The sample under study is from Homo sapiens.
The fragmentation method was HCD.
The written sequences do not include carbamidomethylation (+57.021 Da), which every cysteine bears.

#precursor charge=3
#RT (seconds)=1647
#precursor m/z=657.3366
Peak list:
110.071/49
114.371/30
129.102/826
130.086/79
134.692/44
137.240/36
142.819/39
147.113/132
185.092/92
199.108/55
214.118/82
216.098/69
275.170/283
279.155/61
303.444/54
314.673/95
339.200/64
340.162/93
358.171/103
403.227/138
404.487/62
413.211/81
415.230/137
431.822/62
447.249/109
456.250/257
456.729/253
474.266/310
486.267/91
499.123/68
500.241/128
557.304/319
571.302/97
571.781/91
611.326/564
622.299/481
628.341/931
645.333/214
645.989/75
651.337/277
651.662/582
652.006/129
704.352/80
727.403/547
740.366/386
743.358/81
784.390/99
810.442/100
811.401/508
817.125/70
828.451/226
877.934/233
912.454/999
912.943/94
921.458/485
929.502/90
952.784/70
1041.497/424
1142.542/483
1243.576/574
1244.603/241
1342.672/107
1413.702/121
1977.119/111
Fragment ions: 147.113 -> y1 +K | 275.170 -> y3 +GA | 403.227 -> y4 +Q | 474.266 -> y5 +A | 611.326 -> y6 +H | 740.366 -> y7 +Q(deam) | 811.401 -> y8 +A | 912.454 -> y9 +T | 456.729 -> y9++ | 1041.497 -> y10 +E | 1142.542 -> y11 +T | 571.781 -> y11++ | 1243.576 -> y12 +T | 622.299 -> y12++ | 1342.672 -> y13 +V | 1413.702 -> y14 +A | 877.934 -> y19++ | 921.458 -> y20++ +S | 415.230 -> b5 | 486.267 -> b6 +A | 557.304 -> b7 +A | 279.155 -> b7++ | 628.341 -> b8 +A | 314.673 -> b8++ | 727.403 -> b9 +V | 828.451 -> b10 +T | 929.502 -> b11 +T | 784.390 -> b17++ | 129.102 -> y1-H2O | 130.086 -> y1-NH3 | 912.943 -> y20-NH3++ | 199.108 -> b2-NH3 | 810.442 -> b10-H2O | 456.250 -> b11-H2O++ | 571.302 -> b13-H2O++ | 651.337 -> prec-H2O+++ | 651.662 -> prec-NH3+++ | 214.118 -> internal AAA | 216.098 -> internal SGA | 110.071 -> imm(H)
Proposed sequence: KSGAAAAAVTTETAQ(deam)HAQGAK
Estimated confidence: high, 99%
Alternatives: n/a
Intensity explained: 85%; Bond coverage: 17 of 20; From protein: Ferrochelatase, mitochondrial (FECH, P22830); Neutral mass: 1968.988 Da; Order not fixed by the main ion series: G3-A5, G19-A20